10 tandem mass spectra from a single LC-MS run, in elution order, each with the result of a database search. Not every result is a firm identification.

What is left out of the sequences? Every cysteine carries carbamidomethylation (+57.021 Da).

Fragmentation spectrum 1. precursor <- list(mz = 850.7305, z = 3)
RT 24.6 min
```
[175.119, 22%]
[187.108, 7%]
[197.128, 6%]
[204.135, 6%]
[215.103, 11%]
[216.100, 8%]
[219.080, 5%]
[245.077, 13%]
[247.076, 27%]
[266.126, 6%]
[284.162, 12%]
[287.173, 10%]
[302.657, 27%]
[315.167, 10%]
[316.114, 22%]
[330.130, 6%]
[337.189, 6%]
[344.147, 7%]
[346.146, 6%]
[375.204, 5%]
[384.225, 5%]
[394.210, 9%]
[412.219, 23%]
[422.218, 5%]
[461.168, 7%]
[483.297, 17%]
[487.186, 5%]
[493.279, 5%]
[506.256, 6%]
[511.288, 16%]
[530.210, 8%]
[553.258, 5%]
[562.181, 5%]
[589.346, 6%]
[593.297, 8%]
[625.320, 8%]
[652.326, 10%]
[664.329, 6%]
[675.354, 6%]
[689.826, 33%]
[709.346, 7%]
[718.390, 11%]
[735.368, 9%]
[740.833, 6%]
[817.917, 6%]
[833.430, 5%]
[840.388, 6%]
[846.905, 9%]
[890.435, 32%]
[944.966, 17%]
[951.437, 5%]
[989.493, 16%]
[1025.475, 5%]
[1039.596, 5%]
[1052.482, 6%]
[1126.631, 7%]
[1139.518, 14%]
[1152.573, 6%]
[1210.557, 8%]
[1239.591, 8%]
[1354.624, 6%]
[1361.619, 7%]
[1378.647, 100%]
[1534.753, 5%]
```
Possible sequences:
1) MDVDEAPVSAGVPAASTSEAASHGHR isolated at M+1 (99%)
Chemical formula: C104H165N33O40S
Monoisotopic mass: 2548.1612 Da
Precursor neutral mass: 2549.170 Da (M+1 peak)
Peak annotations:
* 175.119 = y1
* 187.108 = internal VS
* 197.128 = internal PV
* 215.103 = internal DV
* 216.100 = internal SAG
* 219.080 = a2
* 245.077 = internal DE
* 247.076 = b2
* 284.162 = internal PVS
* 315.167 = internal VSAG
* 316.114 = internal DEA
* 330.130 = internal DVD
* 344.147 = internal VDE
* 346.146 = b3
* 412.219 = internal PVSAG
* 461.168 = b4
* 506.256 = y4
* 511.288 = internal PVSAGV
* 593.297 = y5
* 664.329 = y6
* 689.826 = y14^2
* 735.368 = y7
* 846.905 = y18^2
* 944.966 = y20^2
* 951.437 = y9
* 1052.482 = y10
* 1139.518 = y11
* 1210.557 = y12
* 1361.619 = y14-17
* 1378.647 = y14
* 1534.753 = y16

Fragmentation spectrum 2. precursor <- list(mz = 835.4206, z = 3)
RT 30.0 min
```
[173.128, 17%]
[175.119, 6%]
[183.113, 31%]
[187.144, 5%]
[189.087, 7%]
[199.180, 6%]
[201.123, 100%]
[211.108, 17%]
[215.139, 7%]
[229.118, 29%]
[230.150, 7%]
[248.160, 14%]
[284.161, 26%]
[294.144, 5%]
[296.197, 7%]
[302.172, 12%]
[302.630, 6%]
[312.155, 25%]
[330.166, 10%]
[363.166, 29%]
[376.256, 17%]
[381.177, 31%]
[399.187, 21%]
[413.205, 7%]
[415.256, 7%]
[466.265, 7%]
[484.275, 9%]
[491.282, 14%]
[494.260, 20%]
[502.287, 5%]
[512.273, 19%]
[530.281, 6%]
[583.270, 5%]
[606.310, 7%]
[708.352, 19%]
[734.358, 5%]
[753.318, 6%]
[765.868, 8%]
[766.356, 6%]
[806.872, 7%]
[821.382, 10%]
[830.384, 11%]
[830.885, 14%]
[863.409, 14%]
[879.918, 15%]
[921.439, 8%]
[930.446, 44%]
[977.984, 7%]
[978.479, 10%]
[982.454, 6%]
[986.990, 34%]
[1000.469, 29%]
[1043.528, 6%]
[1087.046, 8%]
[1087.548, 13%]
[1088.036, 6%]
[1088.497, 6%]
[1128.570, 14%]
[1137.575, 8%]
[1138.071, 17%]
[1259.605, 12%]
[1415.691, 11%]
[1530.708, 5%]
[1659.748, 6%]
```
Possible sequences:
1) EVTSLITVEDGVMKHEQDDKTK isolated at M+2 (99%)
Chemical formula: C105H176N28O40S
Monoisotopic mass: 2501.2319 Da
Precursor neutral mass: 2503.240 Da (M+2 peak)
Peak annotations:
* 187.144 = internal IT-28
* 189.087 = internal TS
* 201.123 = a2
* 211.108 = b2-18
* 215.139 = internal IT
* 229.118 = b2
* 230.150 = y2-18
* 248.160 = y2
* 302.172 = a3
* 312.155 = b3-18
* 330.166 = b3
* 376.256 = y3
* 399.187 = b4-18
* 415.256 = internal TSLI
* 491.282 = y4
* 502.287 = a5
* 512.273 = b5-18
* 530.281 = b5
* 606.310 = y5
* 708.352 = y12^2
* 734.358 = y6
* 765.868 = y13^2
* 821.382 = y14-18^2
* 830.384 = y14^2
* 830.885 = y14^2+i
* 863.409 = y7
* 879.918 = y15^2
* 921.439 = y16-18^2
* 930.446 = y16^2
* 977.984 = y17-18^2
* 978.479 = y17-17^2
* 982.454 = y8-18
* 986.990 = y17^2
* 1000.469 = y8
* 1043.528 = y18^2
* 1087.046 = y19^2
* 1087.548 = b10
* 1128.570 = y9
* 1137.575 = y20^2
* 1138.071 = y20^2+i
* 1259.605 = y10
* 1415.691 = y12
* 1530.708 = y13
* 1659.748 = y14

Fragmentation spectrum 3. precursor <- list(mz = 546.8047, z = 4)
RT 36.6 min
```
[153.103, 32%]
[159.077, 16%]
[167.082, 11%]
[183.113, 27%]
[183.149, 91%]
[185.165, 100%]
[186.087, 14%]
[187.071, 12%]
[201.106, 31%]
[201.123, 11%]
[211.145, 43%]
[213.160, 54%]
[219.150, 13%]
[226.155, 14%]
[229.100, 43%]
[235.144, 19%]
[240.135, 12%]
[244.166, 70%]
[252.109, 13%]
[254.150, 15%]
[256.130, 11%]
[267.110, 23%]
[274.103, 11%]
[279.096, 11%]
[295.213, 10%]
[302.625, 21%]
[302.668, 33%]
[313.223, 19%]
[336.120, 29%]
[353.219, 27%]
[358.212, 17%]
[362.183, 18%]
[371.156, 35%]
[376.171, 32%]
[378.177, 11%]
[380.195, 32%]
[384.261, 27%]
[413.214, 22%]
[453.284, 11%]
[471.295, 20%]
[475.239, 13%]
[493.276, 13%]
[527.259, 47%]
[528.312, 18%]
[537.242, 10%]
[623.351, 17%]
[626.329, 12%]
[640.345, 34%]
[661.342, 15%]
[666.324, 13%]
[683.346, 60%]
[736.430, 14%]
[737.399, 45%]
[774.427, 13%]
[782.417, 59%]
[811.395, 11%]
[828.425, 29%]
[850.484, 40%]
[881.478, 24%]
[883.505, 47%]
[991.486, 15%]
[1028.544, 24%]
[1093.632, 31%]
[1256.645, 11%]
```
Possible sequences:
1) KAIASGQGDYVPIFLHEIPK isolated at M+1 (99%)
Chemical formula: C102H159N25O28
Monoisotopic mass: 2182.1786 Da
Precursor neutral mass: 2183.190 Da (M+1 peak)
Peak annotations:
* 183.113 = b2-17
* 226.155 = y2-18
* 244.166 = y2
* 295.213 = b3-18
* 313.223 = b3
* 336.120 = internal GDY
* 358.212 = internal PIF
* 362.183 = internal LHE-18
* 380.195 = internal LHE
* 384.261 = b4
* 453.284 = b5-18
* 471.295 = b5
* 493.276 = internal LHEI
* 527.259 = internal FLHE
* 528.312 = b6
* 623.351 = y5
* 736.430 = y6
* 737.399 = internal PIFLHE
* 811.395 = b9-17
* 828.425 = b9
* 883.505 = y7
* 991.486 = b10
* 1093.632 = y9

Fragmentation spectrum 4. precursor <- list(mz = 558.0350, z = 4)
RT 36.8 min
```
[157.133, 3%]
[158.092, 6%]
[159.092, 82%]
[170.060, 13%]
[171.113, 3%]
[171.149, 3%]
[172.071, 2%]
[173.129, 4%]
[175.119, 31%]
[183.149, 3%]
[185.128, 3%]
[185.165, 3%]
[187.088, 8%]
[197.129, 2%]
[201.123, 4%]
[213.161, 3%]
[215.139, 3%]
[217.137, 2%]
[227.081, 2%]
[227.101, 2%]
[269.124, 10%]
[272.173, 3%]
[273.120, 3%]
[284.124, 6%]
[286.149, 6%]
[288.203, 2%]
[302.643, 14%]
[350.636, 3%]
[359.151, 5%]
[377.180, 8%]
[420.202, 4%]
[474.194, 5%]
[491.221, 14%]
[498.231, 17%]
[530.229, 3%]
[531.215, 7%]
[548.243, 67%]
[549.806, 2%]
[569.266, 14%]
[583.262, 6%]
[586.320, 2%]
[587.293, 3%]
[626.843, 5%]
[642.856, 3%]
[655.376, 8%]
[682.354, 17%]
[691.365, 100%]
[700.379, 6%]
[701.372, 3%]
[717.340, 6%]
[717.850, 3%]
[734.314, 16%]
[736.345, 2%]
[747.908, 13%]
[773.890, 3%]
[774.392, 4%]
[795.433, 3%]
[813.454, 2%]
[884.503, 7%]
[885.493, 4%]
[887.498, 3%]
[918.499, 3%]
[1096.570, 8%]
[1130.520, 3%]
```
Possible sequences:
1) ERPDAIIFRPADIWGNSDR isolated at M+1 (99%)
Chemical formula: C98H150N30O30
Monoisotopic mass: 2227.1134 Da
Precursor neutral mass: 2228.111 Da (M+1 peak)
Peak annotations:
* 157.133 = internal AI-28
* 158.092 = y1-17
* 159.092 = imm. W
* 172.071 = internal GN
* 175.119 = y1
* 185.128 = internal AI
* 269.124 = b2-17
* 273.120 = y2-17
* 284.124 = internal PDA
* 286.149 = b2
* 359.151 = y6-17^2
* 377.180 = y3
* 474.194 = y4-17
* 491.221 = y4
* 498.231 = b4
* 530.229 = y5-18
* 531.215 = y5-17
* 548.243 = y5
* 549.806 = b9^2
* 569.266 = b5
* 682.354 = b6
* 691.365 = b12^2
* 717.340 = y12^2
* 734.314 = y6
* 747.908 = b13^2
* 773.890 = y13^2
* 774.392 = y13^2+i
* 795.433 = b7
* 1130.520 = y10

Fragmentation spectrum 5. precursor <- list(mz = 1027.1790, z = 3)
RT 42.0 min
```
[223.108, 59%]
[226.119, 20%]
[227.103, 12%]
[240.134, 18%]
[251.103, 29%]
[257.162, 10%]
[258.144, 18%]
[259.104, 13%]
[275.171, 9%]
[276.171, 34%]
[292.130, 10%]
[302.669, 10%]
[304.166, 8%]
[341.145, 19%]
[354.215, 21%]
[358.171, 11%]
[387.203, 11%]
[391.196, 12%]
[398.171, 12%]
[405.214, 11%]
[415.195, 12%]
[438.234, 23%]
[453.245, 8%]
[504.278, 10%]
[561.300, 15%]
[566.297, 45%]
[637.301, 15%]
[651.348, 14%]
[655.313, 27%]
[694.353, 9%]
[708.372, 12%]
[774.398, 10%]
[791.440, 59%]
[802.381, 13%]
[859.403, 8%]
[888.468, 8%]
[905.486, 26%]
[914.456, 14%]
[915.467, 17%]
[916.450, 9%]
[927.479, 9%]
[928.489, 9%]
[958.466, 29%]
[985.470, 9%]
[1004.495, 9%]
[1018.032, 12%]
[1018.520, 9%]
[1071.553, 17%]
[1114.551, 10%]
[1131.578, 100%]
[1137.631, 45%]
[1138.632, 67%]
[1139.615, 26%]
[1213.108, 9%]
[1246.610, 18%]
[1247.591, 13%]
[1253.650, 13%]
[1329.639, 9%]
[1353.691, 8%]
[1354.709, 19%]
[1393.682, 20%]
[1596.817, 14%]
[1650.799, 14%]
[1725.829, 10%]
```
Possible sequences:
1) SYFKEFGVLSGNVGSLFDPENPQKYQK isolated at M+1 (98%)
Chemical formula: C142H208N34O43
Monoisotopic mass: 3077.5135 Da
Precursor neutral mass: 3078.515 Da (M+1 peak)
Peak annotations:
* 223.108 = a2
* 226.119 = internal PQ
* 227.103 = internal PE
* 251.103 = b2
* 257.162 = y2-18
* 258.144 = y2-17
* 259.104 = internal SGN
* 275.171 = y2
* 276.171 = internal FK
* 292.130 = internal YQ
* 304.166 = internal FGV
* 341.145 = internal PEN
* 354.215 = internal PQK
* 358.171 = internal SGNV
* 387.203 = internal FKE-18
* 398.171 = b3
* 405.214 = internal FKE
* 438.234 = y3
* 453.245 = y7^2
* 566.297 = y9^2
* 637.301 = b5-18
* 655.313 = b5
* 694.353 = internal PENPQK
* 791.440 = y6
* 802.381 = b6
* 859.403 = b7
* 888.468 = y7-17
* 905.486 = y7
* 958.466 = b8
* 1004.495 = y18^2
* 1071.553 = b9
* 1114.551 = y9-17
* 1131.578 = y9
* 1246.610 = y10
* 1329.639 = b12
* 1393.682 = y11
* 1650.799 = y14

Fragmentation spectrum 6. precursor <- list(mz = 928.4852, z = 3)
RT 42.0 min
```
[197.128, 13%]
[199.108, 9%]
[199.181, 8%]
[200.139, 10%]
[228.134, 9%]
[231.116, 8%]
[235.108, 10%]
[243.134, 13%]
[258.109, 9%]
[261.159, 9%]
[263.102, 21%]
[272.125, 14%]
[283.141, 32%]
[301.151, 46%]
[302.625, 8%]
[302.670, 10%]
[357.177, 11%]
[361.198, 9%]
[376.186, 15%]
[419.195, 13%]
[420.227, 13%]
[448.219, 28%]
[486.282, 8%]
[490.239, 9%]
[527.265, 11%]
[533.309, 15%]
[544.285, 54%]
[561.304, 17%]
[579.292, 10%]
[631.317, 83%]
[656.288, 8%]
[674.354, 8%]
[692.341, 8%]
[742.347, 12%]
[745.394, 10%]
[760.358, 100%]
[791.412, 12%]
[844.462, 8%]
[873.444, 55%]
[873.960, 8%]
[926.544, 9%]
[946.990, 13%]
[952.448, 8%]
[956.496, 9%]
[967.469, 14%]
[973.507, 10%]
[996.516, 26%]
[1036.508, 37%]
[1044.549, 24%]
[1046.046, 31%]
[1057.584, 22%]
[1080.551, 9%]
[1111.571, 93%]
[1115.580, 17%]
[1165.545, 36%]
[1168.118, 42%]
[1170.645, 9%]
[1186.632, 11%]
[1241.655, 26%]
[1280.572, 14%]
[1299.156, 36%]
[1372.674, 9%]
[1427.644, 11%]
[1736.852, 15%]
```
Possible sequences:
1) GKDFIMVVRPVIFDEYIESPSGGAR isolated at M+1 (99%)
Chemical formula: C126H196N32O37S
Monoisotopic mass: 2781.4160 Da
Precursor neutral mass: 2782.434 Da (M+1 peak)
Peak annotations:
* 197.128 = internal PV
* 231.116 = internal MV
* 235.108 = internal DF-28
* 243.134 = internal IE
* 261.159 = internal FI
* 263.102 = internal DF
* 272.125 = internal SPS
* 283.141 = b3-18
* 301.151 = b3
* 376.186 = internal DFI
* 420.227 = a4
* 448.219 = b4
* 527.265 = y6-17
* 533.309 = a5
* 544.285 = y6
* 561.304 = b5
* 631.317 = y7
* 692.341 = b6
* 742.347 = y8-18
* 760.358 = y8
* 791.412 = b7
* 873.444 = y9
* 873.960 = b15^2
* 946.990 = y17^2
* 996.516 = y18^2
* 1036.508 = y10
* 1046.046 = y19^2
* 1111.571 = y20^2
* 1165.545 = y11
* 1168.118 = y21^2
* 1241.655 = y22^2
* 1280.572 = y12
* 1299.156 = y23^2
* 1427.644 = y13
* 1736.852 = y16

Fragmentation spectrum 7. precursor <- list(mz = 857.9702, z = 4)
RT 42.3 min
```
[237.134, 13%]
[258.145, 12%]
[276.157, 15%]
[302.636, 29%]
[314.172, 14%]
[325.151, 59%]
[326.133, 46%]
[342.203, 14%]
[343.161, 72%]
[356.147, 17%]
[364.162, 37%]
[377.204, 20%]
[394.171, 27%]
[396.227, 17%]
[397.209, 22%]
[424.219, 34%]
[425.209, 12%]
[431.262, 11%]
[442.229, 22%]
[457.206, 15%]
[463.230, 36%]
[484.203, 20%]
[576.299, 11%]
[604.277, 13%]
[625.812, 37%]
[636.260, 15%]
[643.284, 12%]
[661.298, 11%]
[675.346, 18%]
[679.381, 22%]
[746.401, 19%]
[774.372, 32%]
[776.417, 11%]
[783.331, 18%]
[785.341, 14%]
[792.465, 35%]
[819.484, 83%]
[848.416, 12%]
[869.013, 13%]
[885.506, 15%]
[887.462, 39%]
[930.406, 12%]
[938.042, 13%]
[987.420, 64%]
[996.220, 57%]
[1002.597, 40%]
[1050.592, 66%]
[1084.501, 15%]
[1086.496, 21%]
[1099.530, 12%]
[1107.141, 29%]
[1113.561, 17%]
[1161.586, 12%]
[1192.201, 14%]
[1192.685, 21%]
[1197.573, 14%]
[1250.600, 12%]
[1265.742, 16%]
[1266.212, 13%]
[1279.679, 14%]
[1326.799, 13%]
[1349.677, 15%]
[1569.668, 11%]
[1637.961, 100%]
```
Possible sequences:
1) QVDVPGSSGAFGILPEHVPTIATLRPGVVGVTEK isolated at M+1 (90%)
Chemical formula: C154H251N41O47
Monoisotopic mass: 3426.8511 Da
Precursor neutral mass: 3427.852 Da (M+1 peak)
Peak annotations:
* 237.134 = internal HV
* 258.145 = y2-18
* 276.157 = y2
* 314.172 = internal VDV
* 325.151 = b3-18
* 326.133 = b3-17
* 343.161 = b3
* 364.162 = internal PEH
* 377.204 = y3
* 424.219 = b4-18
* 425.209 = b4-17
* 442.229 = b4
* 457.206 = internal PGSSGA
* 463.230 = internal PEHV
* 819.484 = y16^2
* 869.013 = y17^2
* 885.506 = y9
* 996.220 = y30^3
* 1050.592 = y20^2
* 1084.501 = b12-18
* 1107.141 = y21^2
* 1192.201 = y23^2
* 1265.742 = y24^2
* 1637.961 = y16

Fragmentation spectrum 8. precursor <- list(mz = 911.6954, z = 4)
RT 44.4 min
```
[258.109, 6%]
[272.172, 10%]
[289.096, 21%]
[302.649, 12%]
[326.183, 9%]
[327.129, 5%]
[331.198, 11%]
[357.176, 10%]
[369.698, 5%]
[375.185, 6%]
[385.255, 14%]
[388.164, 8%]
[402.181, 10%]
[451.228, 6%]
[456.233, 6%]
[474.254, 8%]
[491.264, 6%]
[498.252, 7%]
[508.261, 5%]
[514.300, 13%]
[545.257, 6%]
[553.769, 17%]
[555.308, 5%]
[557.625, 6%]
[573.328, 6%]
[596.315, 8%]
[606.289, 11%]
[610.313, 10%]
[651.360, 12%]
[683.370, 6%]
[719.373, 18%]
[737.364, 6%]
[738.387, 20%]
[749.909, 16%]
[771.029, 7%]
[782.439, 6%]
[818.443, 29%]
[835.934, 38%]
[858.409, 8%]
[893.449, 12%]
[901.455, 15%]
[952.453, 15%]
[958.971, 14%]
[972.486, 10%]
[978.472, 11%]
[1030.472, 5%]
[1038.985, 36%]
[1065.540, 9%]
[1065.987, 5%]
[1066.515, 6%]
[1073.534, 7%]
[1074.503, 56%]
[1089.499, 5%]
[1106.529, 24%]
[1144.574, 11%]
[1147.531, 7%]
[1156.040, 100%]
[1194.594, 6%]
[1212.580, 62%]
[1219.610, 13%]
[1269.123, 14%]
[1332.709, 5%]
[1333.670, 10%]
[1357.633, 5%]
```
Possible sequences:
1) FTNKDIVCQIIYACMDGDRVVATAYSHELPR isolated at M+1 (99%)
Chemical formula: C158H248N44O49S3
Monoisotopic mass: 3641.7429 Da
Precursor neutral mass: 3642.752 Da (M+1 peak)
Peak annotations:
* 272.172 = y2
* 289.096 = internal CQ
* 326.183 = y5^2
* 369.698 = y6^2
* 385.255 = y3
* 388.164 = internal VCQ
* 402.181 = internal CQI
* 451.228 = y7^2
* 491.264 = b4
* 514.300 = y4
* 545.257 = b9-17^2
* 553.769 = b9^2
* 557.625 = y15^3
* 606.289 = b5
* 610.313 = b10^2
* 651.360 = y5
* 719.373 = b6
* 738.387 = y6
* 749.909 = y13^2
* 771.029 = y20^3
* 818.443 = b7
* 835.934 = y15^2
* 893.449 = y16^2
* 901.455 = y7
* 958.971 = y17^2
* 972.486 = y8
* 978.472 = b8
* 1030.472 = y18-17^2
* 1038.985 = y18^2
* 1065.987 = y19-17^2
* 1073.534 = y9
* 1074.503 = y19^2
* 1089.499 = b9-17
* 1106.529 = b9
* 1144.574 = y10
* 1147.531 = y20-17^2
* 1156.040 = y20^2
* 1212.580 = y21^2
* 1219.610 = b10
* 1269.123 = y22^2
* 1332.709 = b11

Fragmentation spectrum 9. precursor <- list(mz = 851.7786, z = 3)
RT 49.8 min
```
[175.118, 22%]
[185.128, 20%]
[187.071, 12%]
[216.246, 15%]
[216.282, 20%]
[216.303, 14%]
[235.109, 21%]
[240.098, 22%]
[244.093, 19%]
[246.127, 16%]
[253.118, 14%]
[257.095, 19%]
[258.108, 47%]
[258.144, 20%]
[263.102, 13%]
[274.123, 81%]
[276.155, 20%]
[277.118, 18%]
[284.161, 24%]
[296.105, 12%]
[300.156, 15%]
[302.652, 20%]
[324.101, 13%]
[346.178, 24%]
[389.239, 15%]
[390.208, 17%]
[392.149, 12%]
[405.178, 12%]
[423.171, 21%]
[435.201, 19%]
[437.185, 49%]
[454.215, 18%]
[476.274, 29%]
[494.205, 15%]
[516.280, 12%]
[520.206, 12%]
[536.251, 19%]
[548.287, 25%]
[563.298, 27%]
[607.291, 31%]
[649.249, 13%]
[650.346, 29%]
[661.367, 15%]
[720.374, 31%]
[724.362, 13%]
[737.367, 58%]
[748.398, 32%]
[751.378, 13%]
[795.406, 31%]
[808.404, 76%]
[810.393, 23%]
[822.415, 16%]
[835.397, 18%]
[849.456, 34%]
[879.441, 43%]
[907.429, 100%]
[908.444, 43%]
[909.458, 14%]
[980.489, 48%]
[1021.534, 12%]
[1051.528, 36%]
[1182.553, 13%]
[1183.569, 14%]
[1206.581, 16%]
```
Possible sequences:
1) STILSYGAAIQQLWIPGFTDTGGR isolated at M+1 (50%)
Precursor neutral mass: 2552.314 Da (M+1 peak)
Peak annotations:
* 175.118 = y1
* 253.118 = y5^2
* 284.161 = b3-18
* 390.208 = y4
* 454.215 = y9^2
* 724.362 = y13^2
* 907.429 = y9
* 1206.581 = y11

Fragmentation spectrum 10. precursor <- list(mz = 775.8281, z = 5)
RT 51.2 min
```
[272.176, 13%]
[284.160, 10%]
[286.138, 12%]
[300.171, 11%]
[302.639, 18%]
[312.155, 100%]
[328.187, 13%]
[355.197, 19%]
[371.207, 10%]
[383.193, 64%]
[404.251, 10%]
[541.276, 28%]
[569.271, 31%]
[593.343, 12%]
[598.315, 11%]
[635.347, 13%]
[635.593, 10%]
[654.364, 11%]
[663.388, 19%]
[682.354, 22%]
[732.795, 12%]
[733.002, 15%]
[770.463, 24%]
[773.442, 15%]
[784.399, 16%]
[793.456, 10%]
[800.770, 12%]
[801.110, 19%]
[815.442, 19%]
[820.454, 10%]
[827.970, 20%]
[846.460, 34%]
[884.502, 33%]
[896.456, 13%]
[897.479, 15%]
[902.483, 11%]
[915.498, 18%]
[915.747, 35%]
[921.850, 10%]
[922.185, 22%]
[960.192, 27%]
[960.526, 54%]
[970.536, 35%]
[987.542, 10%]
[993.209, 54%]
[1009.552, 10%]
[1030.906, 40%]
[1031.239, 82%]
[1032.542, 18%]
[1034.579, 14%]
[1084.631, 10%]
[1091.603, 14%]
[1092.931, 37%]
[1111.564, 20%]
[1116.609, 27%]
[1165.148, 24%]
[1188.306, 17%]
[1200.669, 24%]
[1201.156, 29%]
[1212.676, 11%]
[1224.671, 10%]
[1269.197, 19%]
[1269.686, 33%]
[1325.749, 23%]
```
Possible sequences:
1) SKPDVAWLVDLLHAFNKGDLDTILQLRPQWSAVK isolated at M+1 (99%)
Chemical formula: C179H281N47O49
Monoisotopic mass: 3873.0941 Da
Precursor neutral mass: 3874.104 Da (M+1 peak)
Peak annotations:
* 272.176 = internal WL-28
* 286.138 = internal DVA
* 300.171 = internal WL
* 312.155 = internal PDV
* 328.187 = internal LVD
* 371.207 = internal AWL
* 383.193 = internal PDVA
* 404.251 = y4
* 569.271 = internal PDVAW
* 598.315 = b6
* 663.388 = y11^2
* 682.354 = internal PDVAWL
* 770.463 = y13^2
* 784.399 = b7
* 800.770 = y21^3
* 801.110 = y21^3+i
* 815.442 = y7
* 827.970 = y14^2
* 846.460 = y22^3
* 884.502 = y15^2
* 897.479 = b8
* 921.850 = y24^3
* 922.185 = y24^3+i
* 960.192 = y25^3
* 960.526 = y25^3+i
* 970.536 = y17^2
* 987.542 = b18-18^2
* 993.209 = y26^3
* 1030.906 = y27^3
* 1031.239 = y27^3+i
* 1034.579 = y18^2
* 1084.631 = y9
* 1091.603 = y19^2
* 1092.931 = y28^3
* 1111.564 = b10
* 1116.609 = y29^3
* 1165.148 = y20^2
* 1200.669 = y21^2
* 1212.676 = y10
* 1224.671 = b11
* 1269.197 = y22^2
* 1325.749 = y11

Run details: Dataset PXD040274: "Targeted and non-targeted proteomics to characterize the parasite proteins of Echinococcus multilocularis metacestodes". Source species: Echinococcus multilocularis. Experimental condition: material: metacestode vesicle tissue; method: nanoLC C18, Q Exactive, data-dependent label-free. For digestion, trypsin was used. Fragmentation technique: HCD.